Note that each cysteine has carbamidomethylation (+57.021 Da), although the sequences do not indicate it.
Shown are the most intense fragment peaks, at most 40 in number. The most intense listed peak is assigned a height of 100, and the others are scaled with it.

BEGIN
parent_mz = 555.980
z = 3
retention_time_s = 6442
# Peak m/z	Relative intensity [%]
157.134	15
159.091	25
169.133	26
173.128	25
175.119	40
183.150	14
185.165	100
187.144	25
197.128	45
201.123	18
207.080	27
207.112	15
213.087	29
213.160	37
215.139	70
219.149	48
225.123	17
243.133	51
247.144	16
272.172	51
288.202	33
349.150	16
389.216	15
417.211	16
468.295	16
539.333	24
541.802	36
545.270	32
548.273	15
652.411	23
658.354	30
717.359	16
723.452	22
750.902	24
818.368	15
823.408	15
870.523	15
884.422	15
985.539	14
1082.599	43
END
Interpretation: VLELEPDFALAHAIK (very strong, 99%)
Monoisotopic mass: 1664.9138 Da
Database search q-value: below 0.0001
Neutral mass: 1664.918 Da
Matched peaks: a2 185.165, b2 213.160, y4 468.295, y5 539.333, y10++ 541.802, y6 652.411, y7 723.452, y8 870.523, y9 985.539, y10 1082.599

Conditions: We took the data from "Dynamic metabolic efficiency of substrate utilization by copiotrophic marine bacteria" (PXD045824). Organisms in this study: Alteromonas macleodii and Ruegeria pomeroyi DSS-3. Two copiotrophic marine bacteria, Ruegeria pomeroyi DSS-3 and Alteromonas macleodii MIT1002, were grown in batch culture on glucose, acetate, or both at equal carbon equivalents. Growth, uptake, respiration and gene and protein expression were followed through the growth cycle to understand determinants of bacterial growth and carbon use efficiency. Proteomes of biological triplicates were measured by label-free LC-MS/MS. The sample: strain: DSS-3; material: cells; medium: glucose + acetate. Digestion enzyme: trypsin. Tandem mass spectra were obtained on Orbitrap Fusion.